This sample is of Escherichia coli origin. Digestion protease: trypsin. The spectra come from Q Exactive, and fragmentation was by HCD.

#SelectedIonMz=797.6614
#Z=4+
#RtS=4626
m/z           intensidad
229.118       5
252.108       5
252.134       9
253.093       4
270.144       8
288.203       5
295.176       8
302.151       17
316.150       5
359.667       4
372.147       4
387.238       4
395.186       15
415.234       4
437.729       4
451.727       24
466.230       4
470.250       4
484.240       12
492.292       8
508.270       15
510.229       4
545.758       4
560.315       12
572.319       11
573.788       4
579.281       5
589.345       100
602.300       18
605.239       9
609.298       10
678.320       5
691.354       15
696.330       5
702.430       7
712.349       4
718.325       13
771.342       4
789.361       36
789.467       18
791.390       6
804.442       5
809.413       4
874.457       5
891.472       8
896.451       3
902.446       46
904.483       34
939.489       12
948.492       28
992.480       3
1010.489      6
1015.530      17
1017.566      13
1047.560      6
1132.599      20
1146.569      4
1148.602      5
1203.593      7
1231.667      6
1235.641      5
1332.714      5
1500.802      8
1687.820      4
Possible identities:
* (+57.02)-GHHTDIAIIMGLAGNEPATVDIDSIPGFIR 0.75
Marked peaks: int DI 229.118, b2 252.108, int PAT-H2O 252.134, int PAT 270.144, y2 288.203, y5++ 295.176, int IMG 302.151, int TVD 316.150, b6++ 359.667, b7++ 395.186, int IIMG 415.234, b8++ 451.727, int PATVD 484.240, y4 492.292, b9++ 508.270, y5-NH3 572.319, b10++ 573.788, y5 589.345, b11++ 602.300, b5 605.239, y6 702.430, b6 718.325, b7 789.361, y7 789.467, a8 874.457, b8 902.446, y8 904.483, b9 1015.530, y9 1017.566, y10 1132.599, b10 1146.569, b11 1203.593, y11 1231.667, y12 1332.714, y14 1500.802, b16 1687.820